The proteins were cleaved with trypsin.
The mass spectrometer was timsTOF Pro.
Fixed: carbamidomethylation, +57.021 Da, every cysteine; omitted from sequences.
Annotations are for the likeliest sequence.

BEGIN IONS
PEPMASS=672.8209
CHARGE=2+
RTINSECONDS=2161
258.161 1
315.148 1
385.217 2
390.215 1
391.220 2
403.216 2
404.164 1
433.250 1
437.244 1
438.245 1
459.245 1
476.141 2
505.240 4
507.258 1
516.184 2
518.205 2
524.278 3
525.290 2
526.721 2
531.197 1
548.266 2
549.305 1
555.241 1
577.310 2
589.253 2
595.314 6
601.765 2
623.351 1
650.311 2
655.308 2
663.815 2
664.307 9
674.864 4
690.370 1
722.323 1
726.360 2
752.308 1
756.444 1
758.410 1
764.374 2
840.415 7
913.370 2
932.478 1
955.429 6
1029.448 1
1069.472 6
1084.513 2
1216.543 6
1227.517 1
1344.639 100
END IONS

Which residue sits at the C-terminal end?
R = arginine.

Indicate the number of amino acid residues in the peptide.
The peptide is 11 residues long.

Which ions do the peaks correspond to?
258.161 [b2-H2O]; 390.215 [b3]; 437.244 [y3]; 505.240 [b4]; 507.258 [y4-NH3]; 524.278 [y4]; 526.721 [y9-NH3^2]; 577.310 [y5-H2O]; 595.314 [y5]; 663.815 [precursor-H2O^2]; 664.307 [precursor-NH3^2]; 726.360 [y6]; 840.415 [y7]; 955.429 [y8]; 1069.472 [y9]; 1216.543 [y10]; 1344.639 [precursor]

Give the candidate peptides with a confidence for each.
  KFNDNMASYVR | 0.99

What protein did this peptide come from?
Outer membrane receptor proteins, mostly Fe transport (SAMN05444388_101690, A0A1M5H4G5), residues 638 to 648.

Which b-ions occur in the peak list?
b3 and b4.